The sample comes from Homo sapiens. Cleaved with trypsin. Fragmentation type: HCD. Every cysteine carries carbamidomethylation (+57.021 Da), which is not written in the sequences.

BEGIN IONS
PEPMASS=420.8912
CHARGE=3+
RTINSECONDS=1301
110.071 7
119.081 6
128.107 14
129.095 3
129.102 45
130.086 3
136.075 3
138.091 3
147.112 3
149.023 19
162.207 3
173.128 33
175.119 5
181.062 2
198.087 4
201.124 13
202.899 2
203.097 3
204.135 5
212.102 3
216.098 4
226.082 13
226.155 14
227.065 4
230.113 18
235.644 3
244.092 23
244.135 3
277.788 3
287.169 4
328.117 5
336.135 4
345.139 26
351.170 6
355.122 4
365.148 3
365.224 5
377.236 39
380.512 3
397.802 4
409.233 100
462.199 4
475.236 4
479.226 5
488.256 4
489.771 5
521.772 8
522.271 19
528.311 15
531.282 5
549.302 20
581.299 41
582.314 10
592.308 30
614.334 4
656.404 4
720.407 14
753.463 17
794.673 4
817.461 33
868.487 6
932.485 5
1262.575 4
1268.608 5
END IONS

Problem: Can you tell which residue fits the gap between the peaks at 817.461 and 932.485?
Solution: The separation is 115.024, consistent with aspartate (D) at residue mass 115.027.

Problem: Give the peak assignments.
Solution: y1 +K 147.112 | y2 +G 204.135 | y3 +M[Oxidation] 351.170 | y4 +Q 479.226 | y5 +L 592.308 | y6 +K 720.407 | y7 +P 817.461 | y7++ 409.233 | y8 +D 932.485 | y10++ +TQ 581.299 | b2 +VT 201.124 | y1-H2O 129.102 | y1-NH3 130.086 | y3-CH4SO 287.169 | y4-NH3 462.199 | y5-CH4SO 528.311 | y6-CH4SO 656.404 | y7-CH4SO 753.463 | y7-CH4SO++ 377.236 | y8-CH4SO 868.487 | y9-H2O++ 521.772 | y9-NH3++ 522.271 | y10-CH4SO++ 549.302 | a2 173.128 | internal TQ-H2O 212.102 | internal QD-CO 216.098 | internal PK 226.155 | internal TQ 230.113 | internal QD 244.092 | internal TQD 345.139 | internal PKLQM[Oxidation] 614.334

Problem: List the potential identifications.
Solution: VTQDPKLQM[Oxidation]GK - 99%

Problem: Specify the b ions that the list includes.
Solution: b2.

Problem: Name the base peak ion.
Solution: That peak, m/z 409.233, is y7++: the last 7 residues (PKLQMGK), charge 2+.

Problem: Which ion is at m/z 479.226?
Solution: At m/z 479.226: y4, corresponding to the last 4 residues (QMGK), charge 1+.

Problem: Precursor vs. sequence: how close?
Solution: That is an error of -2.1 ppm, since the calculated m/z is 420.8921.